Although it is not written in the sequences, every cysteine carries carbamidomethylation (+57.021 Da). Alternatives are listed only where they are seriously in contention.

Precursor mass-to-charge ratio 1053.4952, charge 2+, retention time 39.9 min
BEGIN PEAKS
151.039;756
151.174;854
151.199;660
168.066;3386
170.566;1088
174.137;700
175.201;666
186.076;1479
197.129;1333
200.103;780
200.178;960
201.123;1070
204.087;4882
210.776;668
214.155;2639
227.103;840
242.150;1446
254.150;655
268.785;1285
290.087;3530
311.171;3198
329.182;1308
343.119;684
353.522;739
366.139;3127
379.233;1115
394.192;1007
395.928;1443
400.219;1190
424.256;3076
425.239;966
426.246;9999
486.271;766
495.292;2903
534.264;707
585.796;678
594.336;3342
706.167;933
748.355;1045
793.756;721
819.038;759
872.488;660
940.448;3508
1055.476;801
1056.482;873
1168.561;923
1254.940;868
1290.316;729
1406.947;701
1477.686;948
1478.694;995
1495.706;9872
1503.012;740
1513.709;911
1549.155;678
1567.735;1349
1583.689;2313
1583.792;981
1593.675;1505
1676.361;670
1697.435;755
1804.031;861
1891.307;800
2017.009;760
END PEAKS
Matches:
1. QISLAPETLDSSGDVS[Phospho]PGPR | very likely, 90%
Modified residues: phosphorylation on S16
Monoisotopic mass: 2104.9678 Da
Error: +3.8 ppm
Matched intensity: 38%
Backbone bonds with an ion: 4 of 19
Protein: Rho guanine nucleotide exchange factor 40 (ARHGEF40, Q8TER5)
Position in protein: 1459-1478
Protein's organism: Homo sapiens
Observed mass: 2104.976 Da
Order not fixed by the main ion series: Q1-I2, L4-A5, P6-S16, P17-R20
Peak labels:
internal IS	201.123
a2	214.155
internal PE	227.103
b2	242.150
b3-H2O	311.171
b3	329.182
b4-H2O	424.256
b4-NH3	425.239
y4	426.246
b5-H2O	495.292
y6-H3PO4	594.336
y15-H3PO4++	748.355
y10-H3PO4	940.448
y11-H3PO4	1055.476
y11-H3PO4 isotope	1056.482
y12-H3PO4	1168.561
y15	1593.675

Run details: Derived from Homo sapiens. The sample: strain: U2OS expressing HA-RelA; material: HA-RelA immunoprecipitate from cell lysate; genotype: stable HA-RelA expression; extract: TiO2 phosphopeptide enrichment; medium: DMEM with 10% fetal bovine serum. Digestion was done with trypsin. Mass spectrometer Q Exactive HF, fragmentation CID.